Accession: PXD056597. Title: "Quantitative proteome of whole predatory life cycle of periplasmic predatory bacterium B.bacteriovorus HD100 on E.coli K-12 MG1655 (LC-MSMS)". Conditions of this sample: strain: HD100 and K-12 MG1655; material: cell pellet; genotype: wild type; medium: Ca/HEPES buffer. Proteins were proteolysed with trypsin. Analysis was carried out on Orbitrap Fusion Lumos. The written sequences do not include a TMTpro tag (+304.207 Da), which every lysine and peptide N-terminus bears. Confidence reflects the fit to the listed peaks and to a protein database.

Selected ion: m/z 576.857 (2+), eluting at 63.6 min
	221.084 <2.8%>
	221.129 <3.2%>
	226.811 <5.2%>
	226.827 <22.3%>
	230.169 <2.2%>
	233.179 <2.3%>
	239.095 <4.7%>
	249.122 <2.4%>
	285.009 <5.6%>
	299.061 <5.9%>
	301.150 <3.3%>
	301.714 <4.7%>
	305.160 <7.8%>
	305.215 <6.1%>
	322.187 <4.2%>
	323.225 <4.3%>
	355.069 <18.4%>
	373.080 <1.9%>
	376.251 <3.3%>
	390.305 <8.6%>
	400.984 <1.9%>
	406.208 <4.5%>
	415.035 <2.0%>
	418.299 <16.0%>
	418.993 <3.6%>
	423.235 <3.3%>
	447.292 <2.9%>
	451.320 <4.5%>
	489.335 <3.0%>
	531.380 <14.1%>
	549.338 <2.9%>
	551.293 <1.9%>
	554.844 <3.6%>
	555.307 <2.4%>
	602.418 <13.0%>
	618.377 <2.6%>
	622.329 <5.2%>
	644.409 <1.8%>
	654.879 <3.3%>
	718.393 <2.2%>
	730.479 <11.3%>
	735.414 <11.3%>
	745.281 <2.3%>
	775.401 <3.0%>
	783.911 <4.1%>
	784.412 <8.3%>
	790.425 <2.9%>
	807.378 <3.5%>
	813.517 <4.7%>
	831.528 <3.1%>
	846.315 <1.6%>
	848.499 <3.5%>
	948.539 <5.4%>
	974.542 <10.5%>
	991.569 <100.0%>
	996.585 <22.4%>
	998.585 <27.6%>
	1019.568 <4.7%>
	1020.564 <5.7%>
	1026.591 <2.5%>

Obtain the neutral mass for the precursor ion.
By the relation M = (m/z − 1.00728) × 2, M is 1151.699 Da.

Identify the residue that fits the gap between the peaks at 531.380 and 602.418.
The interval measures 71.038 and matches alanine (A), residue mass 71.037.

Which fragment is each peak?
322.187: y2 +FR; 423.235: y3 +T; 551.293: y4 +Q; 622.329: y5 +A; 735.414: y6 +I; 418.299: b1 +I; 531.380: b2 +I; 602.418: b3 +A; 730.479: b4 +Q; 831.528: b5 +T; 305.160: y2-NH3; 406.208: y3-NH3; 718.393: y6-NH3; 813.517: b5-H2O; 390.305: a1; 301.150: int. AQT; 305.215: cleaved tag

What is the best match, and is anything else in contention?
1. IIAQTFR, probability 99%

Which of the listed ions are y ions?
y2, y3, y4, y5 and y6.

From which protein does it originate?
Periplasmic protease (Bd2627, Q6MJY9), residues 83 to 89.

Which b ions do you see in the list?
b1, b2, b3, b4 and b5.